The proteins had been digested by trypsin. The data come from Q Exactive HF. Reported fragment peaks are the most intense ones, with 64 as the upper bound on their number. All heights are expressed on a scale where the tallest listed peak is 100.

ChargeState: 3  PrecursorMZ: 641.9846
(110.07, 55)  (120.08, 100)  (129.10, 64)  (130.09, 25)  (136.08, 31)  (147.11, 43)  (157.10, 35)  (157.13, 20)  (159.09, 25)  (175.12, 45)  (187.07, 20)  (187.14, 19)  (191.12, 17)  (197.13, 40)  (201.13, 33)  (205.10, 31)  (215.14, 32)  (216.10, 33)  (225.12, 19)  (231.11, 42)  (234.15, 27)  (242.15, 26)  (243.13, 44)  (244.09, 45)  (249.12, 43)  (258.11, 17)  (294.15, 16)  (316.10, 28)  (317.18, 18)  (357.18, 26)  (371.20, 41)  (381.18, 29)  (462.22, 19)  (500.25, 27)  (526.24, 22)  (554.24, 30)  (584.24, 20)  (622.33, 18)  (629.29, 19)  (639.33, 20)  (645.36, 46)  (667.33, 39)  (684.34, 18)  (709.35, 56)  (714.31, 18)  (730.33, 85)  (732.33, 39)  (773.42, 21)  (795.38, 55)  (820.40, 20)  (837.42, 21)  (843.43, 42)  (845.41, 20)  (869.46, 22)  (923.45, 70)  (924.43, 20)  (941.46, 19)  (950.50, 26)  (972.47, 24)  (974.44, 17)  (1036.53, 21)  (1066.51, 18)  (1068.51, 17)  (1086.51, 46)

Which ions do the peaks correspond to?
y1 +K 147.11; y2 +M(+15.99) 294.15; y3 +S 381.18; y5 +QL 622.33; y6 +S 709.35; y7 +Q 837.42; y8 +L 950.50; b6 732.33; b7 +I 845.41; b8 +E 974.44; y1-H2O 129.10; y1-NH3 130.09; y3-CH4SO 317.18; y6-CH4SO 645.36; y7-CH4SO 773.42; y7-NH3 820.40; b6-H2O 714.31; a2 205.10

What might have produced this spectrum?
{"TMQELEIELQSQLSM(+15.99)K": "near certain, 99%"}

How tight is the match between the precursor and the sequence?
Expected m/z 641.9849; deviation -0.5 ppm.